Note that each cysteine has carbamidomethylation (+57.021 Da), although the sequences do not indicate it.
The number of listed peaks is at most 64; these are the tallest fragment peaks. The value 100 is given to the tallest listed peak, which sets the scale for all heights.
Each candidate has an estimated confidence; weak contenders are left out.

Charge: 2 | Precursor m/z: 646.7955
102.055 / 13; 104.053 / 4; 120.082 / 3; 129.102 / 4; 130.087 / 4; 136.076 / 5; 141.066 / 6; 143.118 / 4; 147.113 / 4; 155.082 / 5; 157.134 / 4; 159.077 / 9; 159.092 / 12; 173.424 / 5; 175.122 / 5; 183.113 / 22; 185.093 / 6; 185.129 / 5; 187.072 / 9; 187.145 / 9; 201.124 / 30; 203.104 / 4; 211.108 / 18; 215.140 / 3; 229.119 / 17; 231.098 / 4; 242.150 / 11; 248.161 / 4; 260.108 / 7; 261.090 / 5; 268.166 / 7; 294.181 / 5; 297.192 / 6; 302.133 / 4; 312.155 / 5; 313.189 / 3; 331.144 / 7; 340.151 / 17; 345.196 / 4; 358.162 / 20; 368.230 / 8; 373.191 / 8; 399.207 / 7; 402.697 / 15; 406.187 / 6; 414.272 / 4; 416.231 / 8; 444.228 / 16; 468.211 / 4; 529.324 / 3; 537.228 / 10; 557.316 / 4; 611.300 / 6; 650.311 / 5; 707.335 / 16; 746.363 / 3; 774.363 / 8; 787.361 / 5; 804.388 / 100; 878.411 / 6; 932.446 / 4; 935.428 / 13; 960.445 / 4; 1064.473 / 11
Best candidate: EVEMPGLMACR 99%
Modifications: only the fixed ones
Calculated mass: 1291.5723 Da
Matched intensity: 57%
Bond coverage: 8 of 10
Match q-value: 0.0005
Measured neutral mass: 1291.576 Da
Termini: one end was not made by the enzyme
Order not fixed by the main ion series: E1-V2, A9-C10
Ion assignments: 804.388 (y7), 201.124 (a2), 358.162 (b3), 211.108 (b2-H2O), 340.151 (b3-H2O), 229.119 (b2), 707.335 (y6), 402.697 (y7(2+)), 935.428 (y8), 102.055 (a1), 1064.473 (y9), 537.228 (y4), 373.191 (int. GLMA), 268.166 (int. PGL), 399.207 (int. MPGL), 406.187 (y3), 155.082 (int. PG), 787.361 (y7-NH3), 650.311 (y5), 261.090 (int. EM), 175.122 (y1), 104.053 (immonium M)

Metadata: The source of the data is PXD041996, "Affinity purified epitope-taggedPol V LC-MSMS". Derived from Arabidopsis thaliana. Sample details: strain: T87 cell line; material: cultured cells; genotype: stably expressing 3xFLAG-10xHis-NRPE1 and GFP; extract: anti-FLAG affinity purified Pol V complex; medium: JPL3 medium. The digesting enzyme was trypsin. Fragmentation: HCD; instrument: Q Exactive.